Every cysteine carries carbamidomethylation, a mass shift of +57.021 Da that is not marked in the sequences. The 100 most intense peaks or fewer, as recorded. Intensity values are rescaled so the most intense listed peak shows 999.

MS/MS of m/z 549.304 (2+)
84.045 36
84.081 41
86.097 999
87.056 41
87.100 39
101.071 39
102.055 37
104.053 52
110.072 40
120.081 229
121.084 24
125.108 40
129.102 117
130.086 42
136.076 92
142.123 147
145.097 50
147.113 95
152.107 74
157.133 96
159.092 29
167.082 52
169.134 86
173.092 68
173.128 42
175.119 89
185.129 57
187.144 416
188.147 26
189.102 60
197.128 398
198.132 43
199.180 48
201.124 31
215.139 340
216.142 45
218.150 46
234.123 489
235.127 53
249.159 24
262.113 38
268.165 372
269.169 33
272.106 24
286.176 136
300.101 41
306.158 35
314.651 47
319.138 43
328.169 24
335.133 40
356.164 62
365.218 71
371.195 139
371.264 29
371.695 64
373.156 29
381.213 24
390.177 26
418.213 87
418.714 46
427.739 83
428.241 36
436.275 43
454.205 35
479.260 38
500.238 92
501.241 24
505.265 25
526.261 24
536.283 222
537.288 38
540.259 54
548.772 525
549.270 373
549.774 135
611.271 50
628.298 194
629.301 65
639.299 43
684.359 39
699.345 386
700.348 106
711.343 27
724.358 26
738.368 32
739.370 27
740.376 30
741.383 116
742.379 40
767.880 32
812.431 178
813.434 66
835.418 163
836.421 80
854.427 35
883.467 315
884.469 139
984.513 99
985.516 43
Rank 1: LTALYGNFAK (99%)
Molecular formula: C52H80N12O14
Calculated monoisotopic mass: 1096.5917 Da
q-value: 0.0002
From protein: Carboxylic ester hydrolase (PSYICH_LOCUS3171, A0A9P0CPX3)
Taxon: Psylliodes chrysocephalus
Stretches of unproven order: none
Matched peaks: 147.113 is y1 +K; 218.150 is y2 +A; 365.218 is y3 +F; 479.260 is y4 +N; 536.283 is y5 +G; 699.345 is y6 +Y; 812.431 is y7 +L; 883.467 is y8 +A; 984.513 is y9 +T; 215.139 is b2 +LT; 286.176 is b3 +A; 129.102 is y1-H2O; 130.086 is y1-NH3; 201.124 is y2-NH3; 197.128 is b2-H2O; 268.165 is b3-H2O; 187.144 is a2; 145.097 is int. TA-CO; 157.133 is int. AL-CO; 173.092 is int. TA; 185.129 is int. AL; 319.138 is int. GNF; 335.133 is int. YGN; 390.177 is int. GNFA; 84.081 is immonium K-NH3; 86.097 is immonium L/I; 87.056 is immonium N; 120.081 is immonium F; 136.076 is immonium Y; 87.100 is immonium L/I iso1; 121.084 is immonium F iso1; 188.147 is a2 iso1; 198.132 is b2-H2O iso1; 216.142 is b2 iso1; 269.169 is b3-H2O iso1; 537.288 is y5 iso1; 700.348 is y6 iso1; 813.434 is y7 iso1; 884.469 is y8 iso1; 985.516 is y9 iso1

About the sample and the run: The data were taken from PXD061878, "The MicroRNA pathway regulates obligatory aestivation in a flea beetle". Species of origin: Psylliodes chrysocephalus. The study asks whether the microRNA pathway regulates obligatory summer dormancy (aestivation) in the cabbage stem flea beetle. Female adults fed dsRNA against Dicer-1 and Drosha, or control dsRNA against GFP, were sampled before aestivation (5 days) and during aestivation (15 days), with controls also at 30 days. Whole-body proteomes were compared by label-free quantification. Sample details: material: whole body, adult females (pool of 4). Protein digestion was performed with trypsin. Instrument: Q Exactive; fragmentation: HCD.